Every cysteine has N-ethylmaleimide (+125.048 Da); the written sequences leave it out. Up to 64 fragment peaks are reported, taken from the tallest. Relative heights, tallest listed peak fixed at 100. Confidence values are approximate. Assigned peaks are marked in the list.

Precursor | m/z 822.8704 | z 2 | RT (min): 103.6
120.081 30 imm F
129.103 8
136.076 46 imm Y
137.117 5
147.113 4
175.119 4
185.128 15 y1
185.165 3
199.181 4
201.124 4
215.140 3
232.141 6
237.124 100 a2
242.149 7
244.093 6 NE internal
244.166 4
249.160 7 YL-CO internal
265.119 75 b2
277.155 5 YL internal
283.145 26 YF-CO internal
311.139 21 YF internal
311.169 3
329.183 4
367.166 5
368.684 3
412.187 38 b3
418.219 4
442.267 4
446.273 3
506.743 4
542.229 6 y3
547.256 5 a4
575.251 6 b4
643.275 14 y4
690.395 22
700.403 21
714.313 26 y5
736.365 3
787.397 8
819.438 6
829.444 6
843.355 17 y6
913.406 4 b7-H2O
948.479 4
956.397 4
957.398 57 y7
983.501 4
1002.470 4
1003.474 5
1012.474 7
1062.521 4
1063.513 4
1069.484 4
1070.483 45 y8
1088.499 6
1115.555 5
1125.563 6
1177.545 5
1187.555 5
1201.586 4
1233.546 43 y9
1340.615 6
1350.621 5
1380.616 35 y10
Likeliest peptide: TYFYLNEATCER(+10)
Match confidence: very high
PTMs: a heavy SILAC label on R12; Elemental formula: C67[13C]6H103N13[15N]4O24S; Theoretical neutral mass: 1643.7165 Da; Intensity explained: 73%; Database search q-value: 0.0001; Protein: Proline dehydrogenase 1, mitochondrial (slgA, Q04499); Order not fixed by the main ion series: T1-Y2, C10-E11

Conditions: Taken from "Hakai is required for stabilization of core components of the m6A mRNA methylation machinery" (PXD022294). The sample was prepared from Drosophila melanogaster. Recorded for this sample: strain: S2R+; material: cells; silac mix: Hakai knockdown (heavy) vs lacZ control knockdown (light), forward. The peptides result from digestion with trypsin. Peptides were fragmented with HCD and the spectra were recorded on Q Exactive Plus.